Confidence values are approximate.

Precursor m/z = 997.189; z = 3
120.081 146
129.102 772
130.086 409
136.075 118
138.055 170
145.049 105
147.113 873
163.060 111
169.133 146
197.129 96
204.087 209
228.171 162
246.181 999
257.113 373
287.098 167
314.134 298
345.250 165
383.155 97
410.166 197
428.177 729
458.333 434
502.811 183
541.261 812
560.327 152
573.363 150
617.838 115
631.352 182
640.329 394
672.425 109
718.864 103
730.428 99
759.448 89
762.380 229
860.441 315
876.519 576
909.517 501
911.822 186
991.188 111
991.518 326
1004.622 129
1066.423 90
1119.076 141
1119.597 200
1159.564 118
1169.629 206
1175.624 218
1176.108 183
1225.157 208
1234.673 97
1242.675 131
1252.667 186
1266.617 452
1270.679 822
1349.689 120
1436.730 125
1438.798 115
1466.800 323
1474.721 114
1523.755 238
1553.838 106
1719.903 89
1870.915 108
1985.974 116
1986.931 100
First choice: [Formyl]-IDGNLVIRPYTPVSSDDDKGFVDLVVK 0.85
Modifications: formylation on the N-terminus | Molecular formula: C134H213N33O44 | Theoretical neutral mass: 2988.5444 Da | Cleavages seen: 22 of 26 | Source protein: NADH-cytochrome b5 reductase 3 (Cyb5r3, Q9DCN2) | Protein positions: 85-111
Peak assignments: 120.081 F immonium; 129.102 y1-H2O; 130.086 y1-NH3; 136.075 Y immonium; 147.113 y1; 169.133 int. PV-CO; 197.129 int. PV; 228.171 y2-H2O; 246.181 y2; 257.113 b2; 287.098 int. DGN; 314.134 b3; 345.250 y3; 410.166 b4-H2O; 428.177 b4; 458.333 y4; 502.811 y9²⁺; 541.261 b5; 560.327 y10²⁺; 573.363 y5; 617.838 y11²⁺; 640.329 b6; 672.425 y6; 718.864 y13²⁺; 762.380 y14²⁺; 860.441 y16²⁺; 876.519 y8; 909.517 b8; 911.822 y25³⁺; 991.188 precursor-H2O³⁺; 991.518 precursor-NH3³⁺; 1004.622 y9; 1119.076 y20²⁺; 1159.564 b21²⁺; 1169.629 b10; 1175.624 y21²⁺; 1225.157 y22²⁺; 1234.673 y11; 1252.667 b11-H2O; 1266.617 b23²⁺; 1270.679 b11; 1349.689 y12; 1436.730 y13; 1438.798 a13; 1466.800 b13; 1523.755 y14; 1553.838 b14; 1870.915 b17

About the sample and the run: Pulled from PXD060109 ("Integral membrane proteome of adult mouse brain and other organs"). The sample under study is from Mus musculus. Experimental condition: genotype: wild type; material: spleen; extract: integral membrane fraction (carbonate-extracted); time: adult. The peptides come from proteins digested with trypsin.